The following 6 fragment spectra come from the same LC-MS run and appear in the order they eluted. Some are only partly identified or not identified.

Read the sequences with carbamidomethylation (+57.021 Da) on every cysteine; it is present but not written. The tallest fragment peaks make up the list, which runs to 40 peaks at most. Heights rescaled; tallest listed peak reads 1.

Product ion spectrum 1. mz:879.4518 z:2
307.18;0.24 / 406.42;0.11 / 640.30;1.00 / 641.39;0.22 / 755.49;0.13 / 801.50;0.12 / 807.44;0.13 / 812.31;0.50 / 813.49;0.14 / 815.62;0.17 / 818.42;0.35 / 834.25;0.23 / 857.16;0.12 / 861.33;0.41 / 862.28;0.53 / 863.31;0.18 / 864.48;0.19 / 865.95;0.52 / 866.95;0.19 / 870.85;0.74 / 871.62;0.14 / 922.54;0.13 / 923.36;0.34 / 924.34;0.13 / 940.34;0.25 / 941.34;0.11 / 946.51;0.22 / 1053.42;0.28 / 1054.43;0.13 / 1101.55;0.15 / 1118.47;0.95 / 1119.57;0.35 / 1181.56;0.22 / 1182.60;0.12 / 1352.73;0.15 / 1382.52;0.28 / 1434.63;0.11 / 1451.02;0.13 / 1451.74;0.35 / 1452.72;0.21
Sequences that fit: unidentified

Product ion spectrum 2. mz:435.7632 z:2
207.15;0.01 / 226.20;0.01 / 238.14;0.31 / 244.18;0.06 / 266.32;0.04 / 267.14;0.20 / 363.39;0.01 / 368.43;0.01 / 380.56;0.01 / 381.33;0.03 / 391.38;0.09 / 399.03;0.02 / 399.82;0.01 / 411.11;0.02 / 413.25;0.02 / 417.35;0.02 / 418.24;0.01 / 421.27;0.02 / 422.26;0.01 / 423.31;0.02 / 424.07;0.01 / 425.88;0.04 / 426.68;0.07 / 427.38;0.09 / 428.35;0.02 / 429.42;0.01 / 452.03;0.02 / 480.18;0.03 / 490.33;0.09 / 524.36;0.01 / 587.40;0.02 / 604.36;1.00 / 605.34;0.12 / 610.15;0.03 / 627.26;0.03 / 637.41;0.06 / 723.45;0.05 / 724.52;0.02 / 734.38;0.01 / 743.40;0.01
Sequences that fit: unknown

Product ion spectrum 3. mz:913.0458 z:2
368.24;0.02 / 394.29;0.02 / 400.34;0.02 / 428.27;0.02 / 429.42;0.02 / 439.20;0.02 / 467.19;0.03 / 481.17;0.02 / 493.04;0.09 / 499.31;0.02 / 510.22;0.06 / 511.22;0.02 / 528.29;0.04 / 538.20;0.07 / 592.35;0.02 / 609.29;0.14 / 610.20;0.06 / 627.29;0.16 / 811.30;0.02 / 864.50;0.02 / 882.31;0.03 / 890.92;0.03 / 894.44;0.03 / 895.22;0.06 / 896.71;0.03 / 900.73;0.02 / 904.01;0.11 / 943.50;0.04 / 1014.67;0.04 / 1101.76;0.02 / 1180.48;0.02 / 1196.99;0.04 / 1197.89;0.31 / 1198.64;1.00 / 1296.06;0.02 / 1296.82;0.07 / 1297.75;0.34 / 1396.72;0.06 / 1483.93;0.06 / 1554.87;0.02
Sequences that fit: no peptide assigned

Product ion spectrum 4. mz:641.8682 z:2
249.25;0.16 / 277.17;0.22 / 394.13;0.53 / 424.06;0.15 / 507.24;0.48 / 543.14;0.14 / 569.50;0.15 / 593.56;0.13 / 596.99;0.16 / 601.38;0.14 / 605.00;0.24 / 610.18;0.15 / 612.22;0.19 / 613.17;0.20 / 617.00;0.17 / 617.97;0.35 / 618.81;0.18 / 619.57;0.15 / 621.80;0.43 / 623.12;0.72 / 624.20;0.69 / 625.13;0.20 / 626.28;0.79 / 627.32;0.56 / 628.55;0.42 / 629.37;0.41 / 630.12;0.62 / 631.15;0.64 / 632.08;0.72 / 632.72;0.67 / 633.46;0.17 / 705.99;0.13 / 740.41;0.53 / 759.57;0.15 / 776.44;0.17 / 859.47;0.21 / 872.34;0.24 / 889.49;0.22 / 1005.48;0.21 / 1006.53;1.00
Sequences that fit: no peptide assigned

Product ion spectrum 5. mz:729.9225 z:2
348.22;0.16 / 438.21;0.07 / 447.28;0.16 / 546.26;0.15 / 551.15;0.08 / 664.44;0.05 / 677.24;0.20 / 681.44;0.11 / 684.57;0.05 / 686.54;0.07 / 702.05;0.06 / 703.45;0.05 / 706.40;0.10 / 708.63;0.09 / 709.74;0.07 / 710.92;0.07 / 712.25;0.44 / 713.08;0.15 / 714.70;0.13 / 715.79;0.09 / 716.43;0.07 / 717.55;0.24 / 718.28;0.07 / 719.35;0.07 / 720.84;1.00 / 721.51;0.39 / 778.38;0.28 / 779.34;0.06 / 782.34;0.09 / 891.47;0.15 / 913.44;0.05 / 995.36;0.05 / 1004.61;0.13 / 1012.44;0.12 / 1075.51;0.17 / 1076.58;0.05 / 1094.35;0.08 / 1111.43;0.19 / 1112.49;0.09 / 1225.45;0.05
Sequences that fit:
  QAAIALLTMVVNSK	99%
Mods: none
Molecular formula: C64H115N17O19S
Theoretical neutral mass: 1457.8276 Da
Share of listed intensity explained: 60%
Source protein: Nuclear cap-binding protein complex subunit 1 (STO1, P34160)
Order taken from the database: Q1-I4, S13-K14
Ion assignments: y3 at 348.22; y4 at 447.28; y5 at 546.26; y6 at 677.24; y7 at 778.38; y8 at 891.47; y9 at 1004.61; y10 at 1075.51; b7 at 681.44; b8 at 782.34; b9 at 913.44; b10 at 1012.44; b11 at 1111.43; b12 at 1225.45; b5-NH3 at 438.21; b6-NH3 at 551.15; b7-NH3 at 664.44; b10-NH3 at 995.36; parent-H2O++ at 720.84; y7 13C at 779.34; y10 13C at 1076.58; b11 13C at 1112.49

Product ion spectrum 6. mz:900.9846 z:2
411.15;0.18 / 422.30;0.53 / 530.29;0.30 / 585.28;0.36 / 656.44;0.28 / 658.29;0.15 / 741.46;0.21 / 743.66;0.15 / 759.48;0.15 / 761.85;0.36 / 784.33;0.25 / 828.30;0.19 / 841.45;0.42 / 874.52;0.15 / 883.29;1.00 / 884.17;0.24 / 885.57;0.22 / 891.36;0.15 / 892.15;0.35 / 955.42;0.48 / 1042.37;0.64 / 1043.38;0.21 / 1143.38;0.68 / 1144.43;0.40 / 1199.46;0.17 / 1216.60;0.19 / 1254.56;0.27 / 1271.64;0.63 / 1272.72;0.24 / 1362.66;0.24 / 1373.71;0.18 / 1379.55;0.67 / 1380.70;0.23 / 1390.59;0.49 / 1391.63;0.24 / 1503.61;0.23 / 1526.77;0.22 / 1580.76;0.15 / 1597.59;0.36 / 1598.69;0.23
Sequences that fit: no reliable match

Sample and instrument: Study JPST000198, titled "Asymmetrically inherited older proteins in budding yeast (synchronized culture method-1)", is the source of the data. Source species: Saccharomyces cerevisiae. Recorded for this sample: material: daughter cells; treatment: alpha-factor synchronization; time: one cell cycle after G1 release; fraction: fraction 22. Peptides were produced with trypsin as the protease. Instrument of acquisition: LTQ Orbitrap. Fragment m/z values are accurate only to about 0.5.